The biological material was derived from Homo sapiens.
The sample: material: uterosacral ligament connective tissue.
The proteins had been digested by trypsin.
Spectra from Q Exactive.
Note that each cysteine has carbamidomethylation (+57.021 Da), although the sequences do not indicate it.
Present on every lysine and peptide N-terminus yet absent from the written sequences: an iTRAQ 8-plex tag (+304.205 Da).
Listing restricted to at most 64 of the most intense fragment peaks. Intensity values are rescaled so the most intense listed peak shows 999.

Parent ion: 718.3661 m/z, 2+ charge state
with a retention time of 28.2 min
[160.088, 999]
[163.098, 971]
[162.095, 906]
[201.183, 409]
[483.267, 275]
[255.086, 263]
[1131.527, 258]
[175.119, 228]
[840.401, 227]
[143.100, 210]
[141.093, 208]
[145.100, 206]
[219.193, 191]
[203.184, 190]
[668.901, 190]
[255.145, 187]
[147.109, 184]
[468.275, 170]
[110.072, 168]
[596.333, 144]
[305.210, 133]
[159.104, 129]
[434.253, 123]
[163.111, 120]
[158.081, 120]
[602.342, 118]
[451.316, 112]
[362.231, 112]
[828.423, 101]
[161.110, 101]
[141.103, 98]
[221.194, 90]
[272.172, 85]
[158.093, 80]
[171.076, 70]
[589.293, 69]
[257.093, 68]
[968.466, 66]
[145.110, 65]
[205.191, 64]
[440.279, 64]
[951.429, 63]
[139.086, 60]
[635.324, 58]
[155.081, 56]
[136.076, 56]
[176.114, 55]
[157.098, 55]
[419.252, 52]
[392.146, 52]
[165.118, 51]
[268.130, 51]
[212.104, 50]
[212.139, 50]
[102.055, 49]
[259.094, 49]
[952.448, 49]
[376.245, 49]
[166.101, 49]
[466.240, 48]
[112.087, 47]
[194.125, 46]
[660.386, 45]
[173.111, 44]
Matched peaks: 175.12 -> y(1) | 272.17 -> y(2) | 483.27 -> y(4) | 840.40 -> y(7) | 968.47 -> y(8) | 468.28 -> b(1) | 596.33 -> b(2) | 158.09 -> y(1)-NH3 | 255.15 -> y(2)-NH3 | 466.24 -> y(4)-NH3 | 951.43 -> y(8)-NH3 | 440.28 -> a(1) | 102.06 -> imm. E | 112.09 -> imm. R-NH3 | 136.08 -> imm. Y | 305.21 -> tag ion
Ranked matches:
  YQPMEPNPR (98%)
Modifications: only the fixed ones; Chemical formula: C56[13C]7H98N17[15N]O18S; From protein: Myeloperoxidase (MPO, P05164); Protein's organism: Homo sapiens; Order not shown by the fragments: P3-E5, P6-N7